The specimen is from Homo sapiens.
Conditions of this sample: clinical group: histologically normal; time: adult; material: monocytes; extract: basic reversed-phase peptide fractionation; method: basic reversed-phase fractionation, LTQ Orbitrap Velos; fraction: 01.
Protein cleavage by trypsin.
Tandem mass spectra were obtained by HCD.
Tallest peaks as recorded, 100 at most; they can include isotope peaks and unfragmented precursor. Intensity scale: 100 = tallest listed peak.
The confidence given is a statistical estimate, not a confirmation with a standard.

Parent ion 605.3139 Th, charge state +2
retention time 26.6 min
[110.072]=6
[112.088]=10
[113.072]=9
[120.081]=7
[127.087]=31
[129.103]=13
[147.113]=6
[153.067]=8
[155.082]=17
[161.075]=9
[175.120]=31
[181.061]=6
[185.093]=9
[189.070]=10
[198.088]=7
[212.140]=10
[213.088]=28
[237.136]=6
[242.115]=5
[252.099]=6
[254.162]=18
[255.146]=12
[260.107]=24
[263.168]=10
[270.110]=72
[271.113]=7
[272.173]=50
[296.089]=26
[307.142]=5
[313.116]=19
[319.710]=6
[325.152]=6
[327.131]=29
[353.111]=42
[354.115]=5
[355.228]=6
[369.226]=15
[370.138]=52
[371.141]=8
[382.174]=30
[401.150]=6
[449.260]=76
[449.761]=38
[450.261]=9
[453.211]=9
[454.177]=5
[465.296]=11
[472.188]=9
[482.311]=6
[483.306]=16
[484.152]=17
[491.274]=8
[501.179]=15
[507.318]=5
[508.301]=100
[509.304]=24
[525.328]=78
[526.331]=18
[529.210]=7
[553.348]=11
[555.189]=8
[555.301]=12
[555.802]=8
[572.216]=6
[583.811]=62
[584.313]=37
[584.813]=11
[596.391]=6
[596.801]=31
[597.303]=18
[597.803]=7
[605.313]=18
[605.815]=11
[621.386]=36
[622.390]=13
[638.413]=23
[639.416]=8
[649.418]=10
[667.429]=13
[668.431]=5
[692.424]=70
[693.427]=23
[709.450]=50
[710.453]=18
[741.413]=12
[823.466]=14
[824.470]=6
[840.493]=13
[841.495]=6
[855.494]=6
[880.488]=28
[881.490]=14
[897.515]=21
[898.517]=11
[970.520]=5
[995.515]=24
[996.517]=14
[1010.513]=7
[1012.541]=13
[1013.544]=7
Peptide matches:
  (carb)-GPDGMALPRPR (firm)
Modifications: carbamylation on the N-terminus | Theoretical neutral mass: 1208.6084 Da | Error: +4.0 ppm | Matched intensity: 69% | Bonds covered: 9 of 10 | Protein match: Major vault protein (MVP, Q14764) | Taxon: Homo sapiens | Observed mass: 1208.613 Da | Order not shown by the fragments: P8-R9
Fragment assignments: 112.088 [imm(R-NH3)], 161.075 [GM-CO internal], 175.120 [y1], 185.093 [PD-CO internal], 189.070 [GM internal], 198.088 [b2], 213.088 [PD internal], 254.162 [y2-H2O], 255.146 [y2-NH3], 260.107 [GMA internal], 270.110 [PDG internal], 271.113 [PDG internal iso1], 272.173 [y2], 313.116 [b3], 319.710 [y5++], 355.228 [y6++], 370.138 [b4], 371.141 [b4 iso1], 401.150 [PDGM internal], 449.260 [y8++], 449.761 [y8++ iso1], 450.261 [y8++ iso2], 472.188 [PDGMA internal], 501.179 [b5], 507.318 [y4-H2O], 508.301 [y4-NH3], 509.304 [y4-NH3 iso1], 525.328 [y4], 526.331 [y4 iso1], 555.301 [y10++], 555.802 [y10++ iso1], 572.216 [b6], 596.801 [p-NH3++], 597.303 [p-NH3++ iso1], 597.803 [p-NH3++ iso2], 605.313 [p++], 605.815 [p++ iso1], 621.386 [y5-NH3], 622.390 [y5-NH3 iso1], 638.413 [y5], 639.416 [y5 iso1], 692.424 [y6-NH3], 693.427 [y6-NH3 iso1], 709.450 [y6], 710.453 [y6 iso1], 823.466 [y7-NH3], 824.470 [y7-NH3 iso1], 840.493 [y7], 841.495 [y7 iso1], 880.488 [y8-NH3], 881.490 [y8-NH3 iso1], 897.515 [y8], 898.517 [y8 iso1], 995.515 [y9-NH3], 996.517 [y9-NH3 iso1], 1012.541 [y9], 1013.544 [y9 iso1]